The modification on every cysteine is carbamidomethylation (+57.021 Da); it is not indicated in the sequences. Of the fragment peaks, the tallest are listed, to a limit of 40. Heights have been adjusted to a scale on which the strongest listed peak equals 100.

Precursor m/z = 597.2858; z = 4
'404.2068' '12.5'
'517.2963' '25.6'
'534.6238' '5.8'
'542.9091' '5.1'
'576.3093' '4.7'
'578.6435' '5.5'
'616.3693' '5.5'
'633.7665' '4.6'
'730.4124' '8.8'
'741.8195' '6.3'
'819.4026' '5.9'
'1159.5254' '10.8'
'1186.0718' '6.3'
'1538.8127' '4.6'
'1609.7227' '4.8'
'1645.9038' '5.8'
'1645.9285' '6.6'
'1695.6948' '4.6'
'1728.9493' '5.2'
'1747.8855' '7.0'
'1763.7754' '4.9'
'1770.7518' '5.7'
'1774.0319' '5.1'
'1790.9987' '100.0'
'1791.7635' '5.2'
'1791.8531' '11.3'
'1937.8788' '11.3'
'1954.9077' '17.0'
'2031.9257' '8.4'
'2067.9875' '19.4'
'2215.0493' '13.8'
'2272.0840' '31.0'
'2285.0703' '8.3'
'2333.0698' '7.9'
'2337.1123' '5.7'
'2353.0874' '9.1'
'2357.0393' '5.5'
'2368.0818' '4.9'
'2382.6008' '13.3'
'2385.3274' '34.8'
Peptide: NGFIQSLKDDPSQSTNVLGEAK, carrying a calcium ion in place of two protons (+37.947 Da) at an undetermined site - low
Assigned peaks:
y21: 2272.0840
y5: 517.2963
y19: 2067.9875
y18: 1954.9077
y20: 2215.0493
y4: 404.2068
y18-NH3: 1937.8788
y7: 730.4124
b16: 1770.7518
y6: 616.3693
y15^3+: 542.9091
y15-NH3: 1609.7227

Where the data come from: Source species: Homo sapiens. Sample conditions: strain: Caco-2; material: cells. Protease for the digest: trypsin. Instrument = Q Exactive. Where isotope peaks gave a fragment's charge, it was converted to its singly charged m/z.